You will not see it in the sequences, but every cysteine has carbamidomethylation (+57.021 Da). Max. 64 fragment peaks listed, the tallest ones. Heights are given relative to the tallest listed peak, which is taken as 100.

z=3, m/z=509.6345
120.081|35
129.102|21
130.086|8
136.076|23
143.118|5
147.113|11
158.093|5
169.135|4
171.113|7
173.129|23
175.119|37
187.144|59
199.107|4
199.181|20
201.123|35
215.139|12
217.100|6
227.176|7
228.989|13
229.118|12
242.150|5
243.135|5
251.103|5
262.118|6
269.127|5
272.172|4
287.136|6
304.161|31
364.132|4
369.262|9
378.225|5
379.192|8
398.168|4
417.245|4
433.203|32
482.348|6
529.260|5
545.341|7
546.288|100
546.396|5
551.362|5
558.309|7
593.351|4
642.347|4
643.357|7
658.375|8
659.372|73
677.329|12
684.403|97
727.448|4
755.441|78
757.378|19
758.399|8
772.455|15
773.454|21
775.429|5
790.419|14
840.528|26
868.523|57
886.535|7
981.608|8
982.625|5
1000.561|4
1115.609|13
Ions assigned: 120.081 -> b2-NH3++ | 158.093 -> y1-NH3 | 173.129 -> int(LS-CO) | 175.119 -> y1 | 199.181 -> int(LL-CO) | 201.123 -> int(LS) | 215.139 -> int(LE-CO) | 227.176 -> int(LL) | 243.135 -> int(LE) | 287.136 -> y2-NH3 | 304.161 -> y2 | 369.262 -> b3 | 378.225 -> b7++ | 433.203 -> y3 | 482.348 -> b4 | 529.260 -> y4-NH3 | 546.288 -> y4 | 551.362 -> b5-H2O | 642.347 -> y5-NH3 | 659.372 -> y5 | 684.403 -> b6 | 727.448 -> a7 | 755.441 -> b7 | 772.455 -> y6 | 840.528 -> a8 | 868.523 -> b8 | 981.608 -> b9
Possible peptides: {"RVLLSDALILEER": "99%"}
Modified residues: none; Formula: C67H119N19O21; Theoretical neutral mass: 1525.8828 Da; Error: -0.7 ppm; Explained intensity: 67%; Bond coverage: 9 of 12

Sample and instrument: The sample: organism: Metallosphaera javensis and Candidatus Micrarchaeota ARM-1; material: whole cells; treatment: co-culture with symbiont ARM-1. Enzymatic digestion was performed using trypsin. Spectra were recorded on Orbitrap Exploris 480 using HCD fragmentation.